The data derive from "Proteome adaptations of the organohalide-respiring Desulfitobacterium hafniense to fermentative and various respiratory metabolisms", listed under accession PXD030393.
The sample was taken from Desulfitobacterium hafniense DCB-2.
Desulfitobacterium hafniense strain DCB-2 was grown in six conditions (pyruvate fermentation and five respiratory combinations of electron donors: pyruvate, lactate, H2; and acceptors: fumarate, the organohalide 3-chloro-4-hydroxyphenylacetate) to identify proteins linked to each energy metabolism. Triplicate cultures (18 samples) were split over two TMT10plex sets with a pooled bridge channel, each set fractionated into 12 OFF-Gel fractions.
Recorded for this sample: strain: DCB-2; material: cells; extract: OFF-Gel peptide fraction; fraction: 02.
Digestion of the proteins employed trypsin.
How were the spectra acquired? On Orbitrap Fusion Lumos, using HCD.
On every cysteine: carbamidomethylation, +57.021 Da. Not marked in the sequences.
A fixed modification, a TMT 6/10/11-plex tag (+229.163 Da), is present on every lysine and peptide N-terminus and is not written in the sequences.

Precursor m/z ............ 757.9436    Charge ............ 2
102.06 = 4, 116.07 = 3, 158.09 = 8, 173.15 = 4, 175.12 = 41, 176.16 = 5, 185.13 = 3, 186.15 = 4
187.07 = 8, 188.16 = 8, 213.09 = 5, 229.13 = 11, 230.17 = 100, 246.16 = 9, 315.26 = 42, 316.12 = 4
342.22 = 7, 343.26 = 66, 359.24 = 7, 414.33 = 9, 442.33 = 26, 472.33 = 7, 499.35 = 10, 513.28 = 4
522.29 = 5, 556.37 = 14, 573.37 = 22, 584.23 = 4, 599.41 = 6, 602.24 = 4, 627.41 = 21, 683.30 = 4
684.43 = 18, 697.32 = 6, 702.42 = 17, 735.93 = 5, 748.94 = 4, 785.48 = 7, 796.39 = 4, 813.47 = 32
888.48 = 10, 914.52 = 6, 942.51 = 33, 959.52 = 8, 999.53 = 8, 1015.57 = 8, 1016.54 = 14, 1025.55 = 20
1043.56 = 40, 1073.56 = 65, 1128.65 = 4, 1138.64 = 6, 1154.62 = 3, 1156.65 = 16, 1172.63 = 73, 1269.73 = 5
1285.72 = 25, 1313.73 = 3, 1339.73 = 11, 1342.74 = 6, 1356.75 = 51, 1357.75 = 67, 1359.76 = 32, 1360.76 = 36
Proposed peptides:
* LVGGAGEETIIAR (prob. 99%)
Chemical formula: C63[13C]4H116N17[15N]O21; Monoisotopic mass: 1513.8667 Da; Error: +3.9 ppm; Bonds covered: 12 of 12; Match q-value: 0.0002; Neutral mass: 1513.873 Da; Order not shown by the fragments: none
Fragment annotation:
102.06 = 4 [Imm-E], 116.07 = 3 [?], 158.09 = 8 [y1-NH3], 173.15 = 4 [?], 175.12 = 41 [y1], 176.16 = 5 [?], 185.13 = 3 [internal IA], 186.15 = 4 [?]
187.07 = 8 [internal GE], 188.16 = 8 [?], 213.09 = 5 [?], 229.13 = 11 [y2-NH3], 230.17 = 100 [tag ion], 246.16 = 9 [y2], 315.26 = 42 [a1], 316.12 = 4 [internal GEE]
342.22 = 7 [y3-NH3], 343.26 = 66 [b1], 359.24 = 7 [y3], 414.33 = 9 [a2], 442.33 = 26 [b2], 472.33 = 7 [y4], 499.35 = 10 [b3], 513.28 = 4 [?]
522.29 = 5 [?], 556.37 = 14 [b4], 573.37 = 22 [y5], 584.23 = 4 [?], 599.41 = 6 [a5], 602.24 = 4 [?], 627.41 = 21 [b5], 683.30 = 4 [?]
684.43 = 18 [b6], 697.32 = 6 [?], 702.42 = 17 [y6], 735.93 = 5 [?], 748.94 = 4 [precursor-H2O++], 785.48 = 7 [a7], 796.39 = 4 [?], 813.47 = 32 [b7]
888.48 = 10 [y8], 914.52 = 6 [a8], 942.51 = 33 [b8], 959.52 = 8 [y9], 999.53 = 8 [?], 1015.57 = 8 [a9], 1016.54 = 14 [y10], 1025.55 = 20 [b9-H2O]
1043.56 = 40 [b9], 1073.56 = 65 [y11], 1128.65 = 4 [a10], 1138.64 = 6 [b10-H2O], 1154.62 = 3 [y12-H2O], 1156.65 = 16 [b10], 1172.63 = 73 [y12], 1269.73 = 5 [b11]
1285.72 = 25 [?], 1313.73 = 3 [?], 1339.73 = 11 [?], 1342.74 = 6 [?], 1356.75 = 51 [?], 1357.75 = 67 [?], 1359.76 = 32 [?], 1360.76 = 36 [?]